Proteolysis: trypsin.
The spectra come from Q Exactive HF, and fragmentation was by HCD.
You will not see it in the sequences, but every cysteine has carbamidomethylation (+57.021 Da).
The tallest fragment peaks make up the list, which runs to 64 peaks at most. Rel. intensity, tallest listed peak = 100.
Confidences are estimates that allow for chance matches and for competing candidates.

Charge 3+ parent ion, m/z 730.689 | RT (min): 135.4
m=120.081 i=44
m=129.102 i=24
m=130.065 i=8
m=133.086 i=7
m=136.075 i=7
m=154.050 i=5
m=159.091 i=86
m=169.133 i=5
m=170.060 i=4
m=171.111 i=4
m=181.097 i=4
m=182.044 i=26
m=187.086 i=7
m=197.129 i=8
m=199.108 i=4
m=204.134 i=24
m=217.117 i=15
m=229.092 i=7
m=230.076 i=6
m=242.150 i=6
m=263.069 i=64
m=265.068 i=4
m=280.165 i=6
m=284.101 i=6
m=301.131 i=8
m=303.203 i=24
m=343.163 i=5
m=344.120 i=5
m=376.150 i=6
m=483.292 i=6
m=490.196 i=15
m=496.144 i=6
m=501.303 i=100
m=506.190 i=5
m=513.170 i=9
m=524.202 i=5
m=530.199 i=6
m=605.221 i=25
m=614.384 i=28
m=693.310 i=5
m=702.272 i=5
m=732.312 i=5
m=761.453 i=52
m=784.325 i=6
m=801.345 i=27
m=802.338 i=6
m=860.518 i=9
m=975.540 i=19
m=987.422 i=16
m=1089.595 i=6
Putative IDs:
#1 DM[Oxidation]INDPVWNNDVFLPTVGK (near certain)
Modified residues: oxidation on M2
Elemental formula: C98H148N24O31S
Intensity explained: 82%
Observed mass: 2189.045 Da
Marked peaks:
120.081 imm F
129.102 y(1)-H2O+
159.091 imm W
169.133 internal-PV-CO
171.111 internal-PT-CO
181.097 internal-PT-H2O
197.129 internal-PV
199.108 internal-PT
204.134 y(2)+
229.092 internal-NN
230.076 internal-ND
242.150 y(5)-H2O++
263.069 b(2)+
303.203 y(3)+
343.163 internal-IND
344.120 internal-NND
376.150 b(3)+
483.292 y(5)-H2O+
490.196 b(4)+
501.303 y(5)+
530.199 internal-WNND
605.221 b(5)+
614.384 y(6)+
702.272 b(6)+
761.453 y(7)+
784.325 b(7)-NH3+
801.345 b(7)+
860.518 y(8)+
975.540 y(9)+
987.422 b(8)+
1089.595 y(10)+